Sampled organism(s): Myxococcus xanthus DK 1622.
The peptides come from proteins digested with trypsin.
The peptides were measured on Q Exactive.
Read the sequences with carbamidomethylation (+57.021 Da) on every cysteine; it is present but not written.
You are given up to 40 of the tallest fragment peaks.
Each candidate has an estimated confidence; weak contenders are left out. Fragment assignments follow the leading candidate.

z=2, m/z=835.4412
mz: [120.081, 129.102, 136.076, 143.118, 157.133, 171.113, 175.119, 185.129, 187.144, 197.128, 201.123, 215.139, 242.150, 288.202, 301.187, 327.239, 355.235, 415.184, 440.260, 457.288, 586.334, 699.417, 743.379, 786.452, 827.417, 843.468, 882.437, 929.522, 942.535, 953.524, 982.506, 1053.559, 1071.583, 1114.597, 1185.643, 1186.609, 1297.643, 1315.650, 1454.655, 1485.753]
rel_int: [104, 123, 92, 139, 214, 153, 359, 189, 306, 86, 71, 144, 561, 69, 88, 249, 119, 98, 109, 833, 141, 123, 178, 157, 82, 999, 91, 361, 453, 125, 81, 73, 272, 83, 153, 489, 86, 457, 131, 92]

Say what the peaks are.
y1 175.119 | y4 457.288 | y5 586.334 | y6 699.417 | y7 786.452 | y8 843.468 | y9 942.535 | y10 1071.583 | y11 1186.609 | y12 1315.650 | y14 1485.753 | y14(2+) 743.379 | b2 185.129 | b3 242.150 | b4 355.235 | b8 827.417 | y4-NH3 440.260 | y10-H2O 1053.559 | y12-H2O 1297.643 | a2 157.133 | a4 327.239 | int. LG-CO 143.118 | int. LG 171.113 | int. SL 201.123 | int. GLED 415.184

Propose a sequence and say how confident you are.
{"ALGLEDEVGSLEPGKR": "firm"}

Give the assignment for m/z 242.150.
Assignment for m/z 242.150: b3, i.e. the first 3 residues (ALG), charge 1+.

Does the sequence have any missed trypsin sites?
It contains 1, located after K15.